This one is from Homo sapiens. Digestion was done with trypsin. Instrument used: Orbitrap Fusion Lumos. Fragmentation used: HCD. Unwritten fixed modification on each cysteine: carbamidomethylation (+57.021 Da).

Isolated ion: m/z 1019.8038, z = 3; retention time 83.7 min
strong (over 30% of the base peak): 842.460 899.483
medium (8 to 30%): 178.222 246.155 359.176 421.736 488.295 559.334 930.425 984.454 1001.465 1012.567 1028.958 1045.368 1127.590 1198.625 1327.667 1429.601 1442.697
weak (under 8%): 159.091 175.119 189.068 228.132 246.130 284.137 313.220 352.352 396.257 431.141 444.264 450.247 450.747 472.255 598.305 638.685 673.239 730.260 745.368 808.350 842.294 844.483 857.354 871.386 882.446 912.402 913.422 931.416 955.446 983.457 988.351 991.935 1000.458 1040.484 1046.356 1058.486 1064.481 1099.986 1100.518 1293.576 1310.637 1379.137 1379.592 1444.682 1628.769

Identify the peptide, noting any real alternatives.
MGIGLGSENAAGPCNWDEADIGPWAK(gg)AR - secure, 99%

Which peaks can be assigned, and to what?
y7 (899.48), y6 (842.46), y9 (1127.59), y8 (1012.57), y12 (1442.70), b11 (1001.47), y10 (1198.63), y6^2 (421.74), y11 (1327.67), y17^2 (1028.96), b15 (1429.60), y4 (559.33), y2 (246.16), b11-NH3 (984.45), b4 (359.18), y3 (488.30), b10 (930.43), b11-H2O (983.46), b12 (1058.49), a5 (444.26), y16^2 (1000.46), y13 (1628.77), Imm-W (159.09), b12-H2O (1040.48), y18^2 (1064.48), y23^2 (1293.58), y1 (175.12), y7^2 (450.25), y16-NH3^2 (991.94), b7-H2O (598.31), b8 (745.37), b10-NH3 (913.42), int. DEAD (431.14), b3-H2O (284.14), int. PCNWD (673.24), y11-NH3 (1310.64), y19^2 (1099.99), b5 (472.26), b2 (189.07), y7-NH3 (882.45), int. GIG (228.13)

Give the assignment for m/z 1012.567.
The annotation at m/z 1012.567 is y8, which stands for the last 8 residues (IGPWAKAR), charge 1+.

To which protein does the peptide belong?
Melanoma-associated antigen D2 (MAGED2, Q9UNF1), residues 503 to 530.

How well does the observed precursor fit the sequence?
The theoretical value, m/z 1019.8029, yields a relative error of +0.9 ppm.